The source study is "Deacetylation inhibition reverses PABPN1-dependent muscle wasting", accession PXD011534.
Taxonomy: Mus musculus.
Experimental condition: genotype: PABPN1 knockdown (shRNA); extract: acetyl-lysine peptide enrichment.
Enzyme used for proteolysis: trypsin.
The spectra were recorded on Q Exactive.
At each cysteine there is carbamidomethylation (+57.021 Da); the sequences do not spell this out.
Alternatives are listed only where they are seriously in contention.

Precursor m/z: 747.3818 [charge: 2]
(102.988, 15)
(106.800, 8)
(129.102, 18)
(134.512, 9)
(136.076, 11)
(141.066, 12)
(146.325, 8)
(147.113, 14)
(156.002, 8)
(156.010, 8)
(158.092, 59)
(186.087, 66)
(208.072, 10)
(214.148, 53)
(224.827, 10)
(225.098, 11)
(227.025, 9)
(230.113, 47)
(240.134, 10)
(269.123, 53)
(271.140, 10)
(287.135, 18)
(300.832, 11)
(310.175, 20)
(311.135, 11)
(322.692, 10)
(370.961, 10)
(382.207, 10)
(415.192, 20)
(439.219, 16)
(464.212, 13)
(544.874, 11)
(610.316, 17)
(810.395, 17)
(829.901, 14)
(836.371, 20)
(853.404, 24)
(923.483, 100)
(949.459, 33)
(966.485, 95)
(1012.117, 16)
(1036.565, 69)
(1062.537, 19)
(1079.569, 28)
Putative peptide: NATQILNEK[Carbamyl]EYK
Confidence: probable, 90%
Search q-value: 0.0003
Observed mass: 1492.749 Da
Stretches of unproven order: N1-A2, N7-E8
Labelled peaks:
- y1-H2O+, 129.102
- immonium Y, 136.076
- y1+, 147.113
- a2+, 158.092
- b2+, 186.087
- internal TQ, 230.113
- b3-H2O+, 269.123
- b3+, 287.135
- y2+, 310.175
- b4+, 415.192
- y3+, 439.219
- internal K[Carbamyl]EY, 464.212
- y4+, 610.316
- y6-NH3+, 836.371
- y6+, 853.404
- y7-NH3+, 949.459
- y7+, 966.485
- y8-NH3+, 1062.537
- y8+, 1079.569